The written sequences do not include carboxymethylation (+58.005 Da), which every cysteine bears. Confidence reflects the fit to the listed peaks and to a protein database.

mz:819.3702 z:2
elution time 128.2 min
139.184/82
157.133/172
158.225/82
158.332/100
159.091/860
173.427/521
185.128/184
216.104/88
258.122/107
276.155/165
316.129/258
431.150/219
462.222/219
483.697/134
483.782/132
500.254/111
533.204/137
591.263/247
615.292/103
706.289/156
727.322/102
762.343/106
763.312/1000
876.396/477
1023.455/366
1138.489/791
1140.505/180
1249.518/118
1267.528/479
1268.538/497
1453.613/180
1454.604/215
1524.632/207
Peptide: IAWEDFLGDEADEK (near certain)
Modified residues: none
Formula: C73H104N16O27
Share of listed intensity explained: 76%
Measured neutral mass: 1636.726 Da
Fragment matches:
276.155 y2
462.222 y4
591.263 y5
706.289 y6
763.312 y7
876.396 y8
1023.455 y9
1138.489 y10
1267.528 y11
1453.613 y12
185.128 b2
500.254 b4
762.343 b6
1249.518 y11-H2O
157.133 a2
258.122 internal AW
316.129 internal WE
159.091 immonium W
1268.538 y11 iso1
1454.604 y12 iso1

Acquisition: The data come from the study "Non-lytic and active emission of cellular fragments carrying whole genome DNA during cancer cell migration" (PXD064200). Sample from Mus musculus. Peptides were produced with trypsin as the protease. The mass spectrometer was Orbitrap Fusion.